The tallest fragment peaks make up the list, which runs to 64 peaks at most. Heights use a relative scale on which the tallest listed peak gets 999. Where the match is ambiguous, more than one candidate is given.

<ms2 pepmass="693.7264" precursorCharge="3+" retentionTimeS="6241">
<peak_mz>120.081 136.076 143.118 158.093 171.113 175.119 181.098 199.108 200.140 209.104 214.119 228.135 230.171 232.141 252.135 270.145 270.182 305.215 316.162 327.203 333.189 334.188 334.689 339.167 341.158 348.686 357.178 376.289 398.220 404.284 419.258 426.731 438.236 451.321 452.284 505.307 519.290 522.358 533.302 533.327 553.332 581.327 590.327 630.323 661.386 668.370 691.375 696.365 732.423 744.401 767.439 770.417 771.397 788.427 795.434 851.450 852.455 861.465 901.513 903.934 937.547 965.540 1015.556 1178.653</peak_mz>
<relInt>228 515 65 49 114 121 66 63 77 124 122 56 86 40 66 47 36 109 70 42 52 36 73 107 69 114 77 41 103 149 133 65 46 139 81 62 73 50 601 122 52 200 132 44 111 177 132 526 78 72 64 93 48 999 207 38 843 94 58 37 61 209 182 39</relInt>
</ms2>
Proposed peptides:
#1 [TMTpro]-NNYVGLVNIPTASVTGR: very strong, 99%
Mods: a TMTpro tag on the N-terminus
Molecular formula: C85[13C]7H152N24[15N]2O28
Calculated mass: 2078.1445 Da
Precursor error: +6.2 ppm
Matched intensity: 73%
Bond coverage: 15 of 16
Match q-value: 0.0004
Fragment matches:
  175.119 y1
  232.141 y2
  333.189 y3
  519.290 y5
  590.327 y6
  691.375 y7
  788.427 y8
  901.513 y9
  1015.556 y10
  419.258 b1
  533.302 b2
  696.365 b3
  795.434 b4
  852.455 b5
  965.540 b6
  1178.653 b8
  158.093 y1-NH3
  316.162 y3-NH3
  770.417 y8-H2O
  771.397 y8-NH3
  505.307 a2
  668.370 a3
  767.439 a4
  937.547 a6
  143.118 int GL-CO
  171.113 int GL
  181.098 int PT-H2O
  199.108 int PT
  200.140 int NI-CO
  214.119 int VN
  228.135 int NI
  252.135 int PTA-H2O
  270.145 int PTA
  270.182 int VGL
  327.203 int LVN
  357.178 int PTAS
  136.076 imm(Y)
  305.215 cleaved tag

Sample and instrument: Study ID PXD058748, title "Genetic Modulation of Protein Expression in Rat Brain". Source organism: Rattus norvegicus. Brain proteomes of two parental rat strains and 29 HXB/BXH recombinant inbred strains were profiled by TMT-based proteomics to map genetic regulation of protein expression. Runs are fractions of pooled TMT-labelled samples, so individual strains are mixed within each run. Recorded for this sample: material: whole brain. The digesting enzyme was trypsin. Spectra were acquired by HCD fragmentation; the instrument was Orbitrap Fusion.